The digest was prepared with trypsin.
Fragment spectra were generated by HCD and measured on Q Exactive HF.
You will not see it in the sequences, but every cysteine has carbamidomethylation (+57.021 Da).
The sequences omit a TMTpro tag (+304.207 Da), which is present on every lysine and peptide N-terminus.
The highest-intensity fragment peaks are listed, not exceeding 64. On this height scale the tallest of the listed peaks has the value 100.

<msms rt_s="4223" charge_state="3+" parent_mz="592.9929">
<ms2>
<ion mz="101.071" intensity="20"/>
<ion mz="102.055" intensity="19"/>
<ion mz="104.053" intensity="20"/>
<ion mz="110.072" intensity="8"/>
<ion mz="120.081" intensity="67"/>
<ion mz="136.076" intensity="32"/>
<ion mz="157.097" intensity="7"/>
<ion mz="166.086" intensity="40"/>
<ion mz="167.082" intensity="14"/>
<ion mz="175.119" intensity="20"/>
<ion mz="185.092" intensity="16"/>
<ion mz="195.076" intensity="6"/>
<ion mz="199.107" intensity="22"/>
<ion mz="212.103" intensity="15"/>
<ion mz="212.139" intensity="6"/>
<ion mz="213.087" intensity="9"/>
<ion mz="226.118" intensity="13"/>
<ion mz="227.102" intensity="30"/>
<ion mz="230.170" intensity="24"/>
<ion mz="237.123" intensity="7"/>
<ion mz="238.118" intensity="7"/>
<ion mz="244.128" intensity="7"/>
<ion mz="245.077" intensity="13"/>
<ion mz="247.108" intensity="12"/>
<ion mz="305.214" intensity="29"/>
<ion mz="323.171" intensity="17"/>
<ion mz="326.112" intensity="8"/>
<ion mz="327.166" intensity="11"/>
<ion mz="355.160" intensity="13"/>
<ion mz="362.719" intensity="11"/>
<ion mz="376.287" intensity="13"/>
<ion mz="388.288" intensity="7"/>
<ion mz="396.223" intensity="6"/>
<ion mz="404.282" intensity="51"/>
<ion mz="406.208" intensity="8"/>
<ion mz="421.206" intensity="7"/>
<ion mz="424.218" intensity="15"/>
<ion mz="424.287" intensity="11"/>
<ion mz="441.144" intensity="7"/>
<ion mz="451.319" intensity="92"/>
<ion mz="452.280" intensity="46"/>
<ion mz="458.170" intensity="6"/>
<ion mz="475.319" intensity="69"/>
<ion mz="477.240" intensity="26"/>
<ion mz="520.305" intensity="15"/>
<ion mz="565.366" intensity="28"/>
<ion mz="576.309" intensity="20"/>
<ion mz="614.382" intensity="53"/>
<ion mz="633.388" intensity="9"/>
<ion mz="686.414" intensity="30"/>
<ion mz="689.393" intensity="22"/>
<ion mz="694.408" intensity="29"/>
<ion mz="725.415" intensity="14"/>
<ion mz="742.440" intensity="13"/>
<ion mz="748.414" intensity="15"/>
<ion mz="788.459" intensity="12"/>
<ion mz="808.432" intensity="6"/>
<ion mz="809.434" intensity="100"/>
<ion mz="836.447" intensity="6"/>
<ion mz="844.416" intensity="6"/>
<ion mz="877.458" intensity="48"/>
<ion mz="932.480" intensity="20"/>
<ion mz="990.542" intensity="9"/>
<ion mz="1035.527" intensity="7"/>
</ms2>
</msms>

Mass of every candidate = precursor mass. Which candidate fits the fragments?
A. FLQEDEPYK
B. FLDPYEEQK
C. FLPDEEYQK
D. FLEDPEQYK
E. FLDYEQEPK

Candidate D. Compare the matched b and y ions: 4 for A, 3 for B, 5 for C, 8 for D and 3 for E.

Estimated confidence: high
Explained peaks: 809.434 b4 | 451.319 y1 | 120.081 Imm-F | 614.382 y2 | 452.280 b1 | 136.076 Imm-Y | 305.214 whole tag | 694.408 b3 | 565.366 b2 | 101.071 Imm-Q | 102.055 Imm-E | 725.415 y3-NH3 | 742.440 y3 | 355.160 int PEQ | 424.287 a1 | 1035.527 b6